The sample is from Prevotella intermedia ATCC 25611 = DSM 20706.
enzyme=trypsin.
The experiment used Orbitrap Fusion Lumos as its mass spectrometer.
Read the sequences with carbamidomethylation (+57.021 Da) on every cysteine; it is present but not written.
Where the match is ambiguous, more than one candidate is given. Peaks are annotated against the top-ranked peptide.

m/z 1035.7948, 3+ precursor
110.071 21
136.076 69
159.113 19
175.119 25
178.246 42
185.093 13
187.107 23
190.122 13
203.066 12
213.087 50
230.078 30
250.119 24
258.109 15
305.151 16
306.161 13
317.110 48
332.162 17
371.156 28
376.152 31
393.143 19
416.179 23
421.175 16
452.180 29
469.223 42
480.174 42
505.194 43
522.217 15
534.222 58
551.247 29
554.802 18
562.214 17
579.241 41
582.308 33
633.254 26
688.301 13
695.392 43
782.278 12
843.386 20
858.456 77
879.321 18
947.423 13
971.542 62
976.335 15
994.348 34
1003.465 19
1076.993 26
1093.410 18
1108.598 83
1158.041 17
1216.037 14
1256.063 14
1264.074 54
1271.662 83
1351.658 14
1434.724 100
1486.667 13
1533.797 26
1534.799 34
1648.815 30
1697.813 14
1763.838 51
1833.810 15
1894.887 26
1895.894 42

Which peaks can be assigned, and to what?
- 175.119: y1+ +R
- 306.161: y2+ +M
- 469.223: y3+ +Y
- 582.308: y4+ +L
- 695.392: y5+ +L
- 858.456: y6+ +Y
- 971.542: y7+ +L
- 1108.598: y8+ +H
- 554.802: y8++
- 1271.662: y9+ +Y
- 1434.724: y10+ +Y
- 1533.797: y11+ +V
- 1648.815: y12+ +D
- 1763.838: y13+ +D
- 1894.887: y14+ +M
- 1158.041: y17++ +YEQ
- 1264.074: y19++ +PD
- 187.107: b2+ +VS
- 416.179: b4+ +DN
- 579.241: b5+ +Y
- 1003.465: y15-NH3++
- 562.214: b5-NH3+
- 159.113: a2+
- 551.247: a5+
- 185.093: int(PD-CO)
- 203.066: int(SD)
- 213.087: int(PD)
- 230.078: int(DN)
- 258.109: int(EQ)
- 317.110: int(SDN)
- 376.152: int(YPD)
- 393.143: int(DNY)
- 421.175: int(YEQ)
- 480.174: int(SDNY)
- 505.194: int(PDYE)
- 633.254: int(PDYEQ)
- 110.071: immonium H
- 136.076: immonium Y
- 1534.799: y11+ isotope
- 1895.894: y14+ isotope

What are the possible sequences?
- VSDNYPDYEQMDDVYYHLYLLYMR	0.99

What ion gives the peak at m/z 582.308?
m/z 582.308 is identified as y4+, representing the last 4 residues (LYMR), charge 1+.

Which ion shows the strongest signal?
The annotation at m/z 1434.724 is y10+, which stands for the last 10 residues (YYHLYLLYMR), charge 1+.